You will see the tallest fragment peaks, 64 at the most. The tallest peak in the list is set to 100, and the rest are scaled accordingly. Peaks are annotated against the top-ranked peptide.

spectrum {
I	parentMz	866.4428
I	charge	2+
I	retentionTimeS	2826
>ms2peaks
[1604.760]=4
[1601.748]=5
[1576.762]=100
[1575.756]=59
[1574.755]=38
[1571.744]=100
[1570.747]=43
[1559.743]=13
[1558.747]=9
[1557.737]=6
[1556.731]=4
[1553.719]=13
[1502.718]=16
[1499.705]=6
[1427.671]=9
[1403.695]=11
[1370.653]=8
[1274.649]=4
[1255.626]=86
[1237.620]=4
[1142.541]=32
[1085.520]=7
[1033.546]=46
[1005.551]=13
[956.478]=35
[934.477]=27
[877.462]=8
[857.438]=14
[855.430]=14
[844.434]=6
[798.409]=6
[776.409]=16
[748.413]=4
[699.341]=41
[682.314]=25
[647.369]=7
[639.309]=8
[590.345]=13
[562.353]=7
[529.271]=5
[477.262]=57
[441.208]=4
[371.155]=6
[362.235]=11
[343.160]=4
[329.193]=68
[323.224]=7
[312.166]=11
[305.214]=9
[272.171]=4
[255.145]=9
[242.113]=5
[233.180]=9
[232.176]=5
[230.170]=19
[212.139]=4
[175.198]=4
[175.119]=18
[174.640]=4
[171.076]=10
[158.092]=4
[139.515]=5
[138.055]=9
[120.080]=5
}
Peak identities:
158.092 → y1-NH3+
171.076 → internal P[Oxidation]G
175.119 → y1+
242.113 → internal P[Oxidation]GA
255.145 → y2-NH3+
272.171 → y2+
305.214 → intact tag
312.166 → y3-NH3+
329.193 → y3+
362.235 → b1+
371.155 → internal P[Oxidation]GAE
441.208 → y4-NH3+
477.262 → b2+
529.271 → y5+
562.353 → a3+
590.345 → b3+
647.369 → b4+
682.314 → y7-NH3+
699.341 → y7+
748.413 → a5+
776.409 → b5+
798.409 → y8+
855.430 → y9+
857.438 → p-H2O++
877.462 → b6+
934.477 → b7+
956.478 → y10+
1005.551 → a8+
1033.546 → b8+
1085.520 → y11+
1142.541 → y12+
1237.620 → y13-H2O+
1255.626 → y13+
1274.649 → b11+
1370.653 → y14+
1403.695 → b12+
Match: [TMTpro]-GDIGETGVP[Oxidation]GAEGPR [0.75]
Precursor neutral mass: 1730.871 Da

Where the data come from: The origin of the sample is Homo sapiens. Protein cleavage by trypsin. For these measurements the instrument was Orbitrap Exploris 480 and fragmentation was done by HCD.